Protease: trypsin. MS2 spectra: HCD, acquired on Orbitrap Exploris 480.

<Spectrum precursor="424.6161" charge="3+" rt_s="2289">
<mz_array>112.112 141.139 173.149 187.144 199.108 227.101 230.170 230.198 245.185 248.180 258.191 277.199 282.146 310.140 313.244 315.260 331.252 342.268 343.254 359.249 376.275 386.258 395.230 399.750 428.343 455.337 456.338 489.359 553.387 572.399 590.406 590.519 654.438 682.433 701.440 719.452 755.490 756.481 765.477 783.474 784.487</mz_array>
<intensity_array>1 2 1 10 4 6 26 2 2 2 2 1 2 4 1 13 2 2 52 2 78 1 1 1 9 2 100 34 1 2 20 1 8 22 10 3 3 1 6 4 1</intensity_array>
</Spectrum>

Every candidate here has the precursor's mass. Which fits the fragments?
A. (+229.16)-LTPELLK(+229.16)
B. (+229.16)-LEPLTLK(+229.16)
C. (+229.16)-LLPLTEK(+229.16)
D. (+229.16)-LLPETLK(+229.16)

D

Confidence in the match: 0.99
Annotated peaks: internal-PE-CO 199.11, internal-PE 227.10, intact tag 230.17, y2++ 245.19, a1 315.26, b1 343.25, y1-NH3 359.25, y1 376.28, y5-H2O++ 399.75, a2 428.34, b2 456.34, y2 489.36, b3 553.39, y3-H2O 572.40, y3 590.41, a4 654.44, b4 682.43, y4-H2O 701.44, y4 719.45, a5 755.49, b5-H2O 765.48, b5 783.47